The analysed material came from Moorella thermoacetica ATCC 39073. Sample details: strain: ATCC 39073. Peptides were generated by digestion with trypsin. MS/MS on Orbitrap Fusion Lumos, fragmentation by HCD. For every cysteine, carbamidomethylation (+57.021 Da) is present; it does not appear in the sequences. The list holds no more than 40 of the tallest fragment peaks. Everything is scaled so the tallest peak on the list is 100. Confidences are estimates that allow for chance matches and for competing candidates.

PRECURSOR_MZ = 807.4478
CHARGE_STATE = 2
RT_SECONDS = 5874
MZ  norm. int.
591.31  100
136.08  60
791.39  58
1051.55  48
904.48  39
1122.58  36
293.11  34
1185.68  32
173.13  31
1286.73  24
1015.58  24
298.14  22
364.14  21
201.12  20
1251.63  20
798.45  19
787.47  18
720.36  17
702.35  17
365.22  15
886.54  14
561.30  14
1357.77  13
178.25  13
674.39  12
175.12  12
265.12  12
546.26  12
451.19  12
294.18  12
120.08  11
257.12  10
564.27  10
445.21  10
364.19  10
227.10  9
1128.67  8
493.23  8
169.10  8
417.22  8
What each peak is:
1185.68: y11
1286.73: y12
1015.58: y9
798.45: p-H2O++
787.47: y7
886.54: y8
561.30: y5
1357.77: y13
674.39: y6
175.12: y1
257.12: b3
1128.67: y10
Peptide call: QGAATGLEVLILTGDR, probability 0.99
Formula: C69H120N20O24
Calculated monoisotopic mass: 1612.8784 Da
Precursor error: +1.6 ppm
Intensity explained: 23%
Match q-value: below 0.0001
Measured neutral mass: 1612.881 Da
Probably co-isolated: SLYEAFIAEPEAFK [z=2] - b2 201.12, y2 294.18, b3 364.19, y3 365.22, b4 493.23, b5 564.27, y5 591.31, y6 720.36, y7 791.39, y8 904.48, y9 1051.55, y10 1122.58, y11 1251.63